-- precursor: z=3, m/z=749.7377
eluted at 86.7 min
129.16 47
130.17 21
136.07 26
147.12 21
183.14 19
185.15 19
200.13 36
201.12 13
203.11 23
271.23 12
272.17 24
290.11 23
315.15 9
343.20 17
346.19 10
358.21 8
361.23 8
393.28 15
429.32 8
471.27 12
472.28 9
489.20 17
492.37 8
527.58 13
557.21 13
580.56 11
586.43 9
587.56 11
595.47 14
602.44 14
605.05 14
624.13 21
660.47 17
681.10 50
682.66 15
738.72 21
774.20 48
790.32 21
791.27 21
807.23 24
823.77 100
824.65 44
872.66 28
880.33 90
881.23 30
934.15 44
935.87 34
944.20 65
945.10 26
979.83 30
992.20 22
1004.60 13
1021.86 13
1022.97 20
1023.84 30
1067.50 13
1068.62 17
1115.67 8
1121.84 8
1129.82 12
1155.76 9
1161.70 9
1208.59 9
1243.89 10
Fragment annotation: 147.12 y1+ +K, 393.28 y3+ +FV, 492.37 y4+ +V, 681.10 y11++, 738.72 y12++ +D, 774.20 y13++ +A, 823.77 y14++ +V, 880.33 y15++ +I, 944.20 y16++ +Q, 979.83 y17++ +A, 1022.97 y18++ +S, 682.66 y18+++, 203.11 b2+ +SD, 290.11 b3+ +S, 361.23 b4+ +A, 489.20 b5+ +Q, 129.16 y1-H2O+, 185.15 b2-H2O+, 272.17 b3-H2O+, 343.20 b4-H2O+, 471.27 b5-H2O+, 602.44 b6+ or y5-H2O+
Candidates:
  SDSAQIVADIRKDIDQVFVK 99%
Modified residues: none
Mass error: +0.3 ppm
Share of listed intensity explained: 48%
Cleavages seen: 11 of 19
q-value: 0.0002
From protein: DNA-binding protein SMUBP-2 (IGHMBP2, P38935)
Residues: 287-306
Species: Homo sapiens
Neutral mass: 2246.191 Da
Stretches of unproven order: S1-D2, I10-Q16, F18-V19

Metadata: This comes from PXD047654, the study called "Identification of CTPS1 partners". Biological source: Homo sapiens. Sample conditions: strain: HEK293T; material: cells; extract: GFP-Trap immunoprecipitate, on-bead tryptic digest. The protease here was trypsin. Run on Orbitrap Fusion, fragmented with HCD. Fragment m/z values are accurate only to about 0.5.